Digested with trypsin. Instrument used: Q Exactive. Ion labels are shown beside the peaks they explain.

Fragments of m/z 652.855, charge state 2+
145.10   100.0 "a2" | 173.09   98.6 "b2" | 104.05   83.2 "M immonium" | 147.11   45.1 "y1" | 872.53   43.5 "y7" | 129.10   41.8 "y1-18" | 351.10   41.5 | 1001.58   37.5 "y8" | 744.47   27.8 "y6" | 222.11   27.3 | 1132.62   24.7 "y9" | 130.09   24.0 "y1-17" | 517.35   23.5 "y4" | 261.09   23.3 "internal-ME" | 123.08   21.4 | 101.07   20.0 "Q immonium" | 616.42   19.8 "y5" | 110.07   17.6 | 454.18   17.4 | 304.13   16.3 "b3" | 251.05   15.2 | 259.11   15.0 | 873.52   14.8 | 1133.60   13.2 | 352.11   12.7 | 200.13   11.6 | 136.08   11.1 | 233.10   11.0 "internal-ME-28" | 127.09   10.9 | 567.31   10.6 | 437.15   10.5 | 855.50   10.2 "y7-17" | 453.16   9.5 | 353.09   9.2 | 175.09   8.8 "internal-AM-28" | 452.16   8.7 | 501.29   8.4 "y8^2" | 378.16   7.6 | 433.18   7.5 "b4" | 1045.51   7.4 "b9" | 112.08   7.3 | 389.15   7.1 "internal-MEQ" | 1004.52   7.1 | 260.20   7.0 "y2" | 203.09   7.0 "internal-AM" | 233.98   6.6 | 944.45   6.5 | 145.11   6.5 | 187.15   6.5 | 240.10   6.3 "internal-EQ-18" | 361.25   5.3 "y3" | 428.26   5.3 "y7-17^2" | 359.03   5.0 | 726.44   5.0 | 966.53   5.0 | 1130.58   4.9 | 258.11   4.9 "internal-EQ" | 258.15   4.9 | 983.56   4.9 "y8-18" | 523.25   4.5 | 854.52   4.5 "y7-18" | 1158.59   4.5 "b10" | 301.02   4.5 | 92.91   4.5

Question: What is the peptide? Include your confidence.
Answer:
- TAMEQQVRTLK, 0.99

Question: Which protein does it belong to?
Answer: Uncharacterized protein (NITMOv2_0954, A0A0K2G8V4), residues 47 to 57.

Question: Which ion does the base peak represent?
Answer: What appears at m/z 145.10 is a2, namely the first 2 residues (TA), charge 1+, minus CO.